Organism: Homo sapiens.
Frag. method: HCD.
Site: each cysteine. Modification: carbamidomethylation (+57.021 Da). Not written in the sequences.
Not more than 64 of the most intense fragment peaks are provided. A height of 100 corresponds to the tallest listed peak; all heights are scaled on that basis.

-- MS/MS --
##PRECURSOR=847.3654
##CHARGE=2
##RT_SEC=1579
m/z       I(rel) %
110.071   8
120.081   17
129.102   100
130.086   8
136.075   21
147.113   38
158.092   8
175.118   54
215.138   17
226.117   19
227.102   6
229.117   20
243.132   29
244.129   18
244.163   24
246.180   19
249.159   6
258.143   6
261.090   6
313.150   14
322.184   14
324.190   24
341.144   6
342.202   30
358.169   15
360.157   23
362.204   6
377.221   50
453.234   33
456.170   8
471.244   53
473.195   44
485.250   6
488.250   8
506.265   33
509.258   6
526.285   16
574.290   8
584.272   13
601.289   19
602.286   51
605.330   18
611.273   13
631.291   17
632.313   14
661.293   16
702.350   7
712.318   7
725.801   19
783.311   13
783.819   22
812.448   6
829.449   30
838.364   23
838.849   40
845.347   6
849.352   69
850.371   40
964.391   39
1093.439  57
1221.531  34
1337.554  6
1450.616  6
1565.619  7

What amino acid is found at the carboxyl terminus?
R = arginine.

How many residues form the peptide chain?
Number of residues: 13.

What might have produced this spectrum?
KDNDKEDGCFYFR
Match confidence: high

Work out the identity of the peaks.
| m/z | ion |
|---|---|
| 120.081 | imm. F |
| 136.075 | imm. Y |
| 158.092 | y(1)-NH3 |
| 175.118 | y(1) |
| 226.117 | b(2)-H2O |
| 227.102 | b(2)-NH3 |
| 244.129 | b(2) |
| 322.184 | y(2) |
| 341.144 | b(3)-NH3 |
| 358.169 | b(3) |
| 456.170 | b(4)-NH3 |
| 473.195 | b(4) |
| 485.250 | y(3) |
| 584.272 | b(5)-NH3 |
| 601.289 | b(5) |
| 611.273 | y(9)++ |
| 632.313 | y(4) |
| 712.318 | b(6)-H2O |
| 725.801 | y(11)++ |
| 783.311 | y(12)++ |
| 783.819 | y(12)++ 13C |
| 838.364 | p-H2O++ |
| 838.849 | p-NH3++ |
| 845.347 | b(7) |
| 849.352 | y(6) |
| 964.391 | y(7) |
| 1093.439 | y(8) |
| 1221.531 | y(9) |
| 1450.616 | y(11) |
| 1565.619 | y(12) |

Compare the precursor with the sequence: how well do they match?
Against the calculated m/z of 847.3674, the error is -2.3 ppm.

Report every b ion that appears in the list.
b2, b3, b4, b5 and b7.